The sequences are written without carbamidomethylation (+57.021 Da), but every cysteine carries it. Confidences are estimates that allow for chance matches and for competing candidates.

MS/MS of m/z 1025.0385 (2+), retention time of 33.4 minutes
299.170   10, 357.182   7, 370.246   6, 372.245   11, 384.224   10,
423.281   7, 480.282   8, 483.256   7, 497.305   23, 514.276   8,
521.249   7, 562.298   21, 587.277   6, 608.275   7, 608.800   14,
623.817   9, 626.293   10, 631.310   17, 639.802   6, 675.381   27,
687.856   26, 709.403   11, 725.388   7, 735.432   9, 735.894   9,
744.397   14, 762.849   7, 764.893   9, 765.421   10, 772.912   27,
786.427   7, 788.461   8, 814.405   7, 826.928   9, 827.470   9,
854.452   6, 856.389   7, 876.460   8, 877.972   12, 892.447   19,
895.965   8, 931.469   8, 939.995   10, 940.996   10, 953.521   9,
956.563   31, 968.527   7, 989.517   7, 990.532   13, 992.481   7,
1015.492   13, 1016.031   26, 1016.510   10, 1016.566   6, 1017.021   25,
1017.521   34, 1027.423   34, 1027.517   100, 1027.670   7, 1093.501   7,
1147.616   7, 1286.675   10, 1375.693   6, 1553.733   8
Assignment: IGQVVEHESNPAILGMINK
How sure: possible
Close rivals: LGQVVEHESNPAILGMINK [possible]
Observed mass: 2048.062 Da
Peak labels under the best match: 299.170 b3; 384.224 int GQVV; 480.282 b5-NH3; 497.305 b5; 562.298 y5; 587.277 b11-NH3++; 631.310 b12++; 675.381 y6; 687.856 b13++; 735.894 b14-NH3++; 744.397 b14++; 772.912 b15++; 788.461 y7; 892.447 b8; 931.469 y17-NH3++; 939.995 y17++; 956.563 y9; 1016.031 precursor-H2O++; 1016.510 precursor-NH3++; 1286.675 y12

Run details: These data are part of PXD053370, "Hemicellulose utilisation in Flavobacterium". This sample is of Flavobacterium sp. F52 origin. Sample details: strain: DSM2064 (UW101); material: whole cells; medium: minimal A medium with xyloglucan. Peptides were produced with trypsin as the protease. Instrument used: Orbitrap Fusion.